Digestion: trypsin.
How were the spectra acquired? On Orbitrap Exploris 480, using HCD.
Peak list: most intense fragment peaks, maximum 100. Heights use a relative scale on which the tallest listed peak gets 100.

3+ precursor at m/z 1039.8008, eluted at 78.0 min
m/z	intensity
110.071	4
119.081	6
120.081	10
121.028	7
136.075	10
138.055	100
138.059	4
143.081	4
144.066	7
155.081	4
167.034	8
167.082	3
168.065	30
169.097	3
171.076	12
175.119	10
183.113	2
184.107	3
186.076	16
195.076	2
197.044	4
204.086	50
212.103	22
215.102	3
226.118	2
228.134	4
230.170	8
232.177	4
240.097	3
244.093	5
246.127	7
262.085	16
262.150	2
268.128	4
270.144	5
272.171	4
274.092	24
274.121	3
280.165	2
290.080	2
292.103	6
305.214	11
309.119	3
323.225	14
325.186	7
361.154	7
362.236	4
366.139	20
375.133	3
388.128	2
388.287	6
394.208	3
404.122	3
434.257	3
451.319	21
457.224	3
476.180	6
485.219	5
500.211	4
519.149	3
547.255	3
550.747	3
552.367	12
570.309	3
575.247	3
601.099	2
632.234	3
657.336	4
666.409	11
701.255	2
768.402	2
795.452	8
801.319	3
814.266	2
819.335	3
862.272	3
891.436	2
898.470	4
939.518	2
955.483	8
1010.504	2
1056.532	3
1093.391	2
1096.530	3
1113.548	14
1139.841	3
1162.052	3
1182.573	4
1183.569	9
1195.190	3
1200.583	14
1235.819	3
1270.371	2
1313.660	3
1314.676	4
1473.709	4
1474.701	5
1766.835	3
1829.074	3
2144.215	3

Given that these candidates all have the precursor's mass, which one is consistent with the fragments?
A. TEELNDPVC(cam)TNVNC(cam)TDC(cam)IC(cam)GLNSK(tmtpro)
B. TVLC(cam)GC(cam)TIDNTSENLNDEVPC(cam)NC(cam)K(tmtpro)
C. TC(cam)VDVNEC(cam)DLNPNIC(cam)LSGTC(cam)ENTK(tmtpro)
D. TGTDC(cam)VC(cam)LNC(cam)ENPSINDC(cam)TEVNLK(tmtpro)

Chosen: C (TC(cam)VDVNEC(cam)DLNPNIC(cam)LSGTC(cam)ENTK(tmtpro)). The b and y ion matches total 1 for A, 1 for B, 16 for C and 1 for D.

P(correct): 99%
Peak annotations: b2 (262.085) | intact tag (305.214) | LNP internal (325.186) | b3 (361.154) | C(cam)VD internal (375.133) | NEC(cam) internal (404.122) | y1 (451.319) | b4 (476.180) | PNIC(cam) internal (485.219) | NEC(cam)D internal (519.149) | a5 (547.255) | y2 (552.367) | b5 (575.247) | y9^2 (657.336) | y3 (666.409) | y4 (795.452) | y5 (955.483) | y6 (1056.532) | b9 (1093.391) | y7-17 (1096.530) | y7 (1113.548) | y8-18 (1182.573) | y8 (1200.583) | y9 (1313.660) | y10 (1473.709) | y10 isotope (1474.701)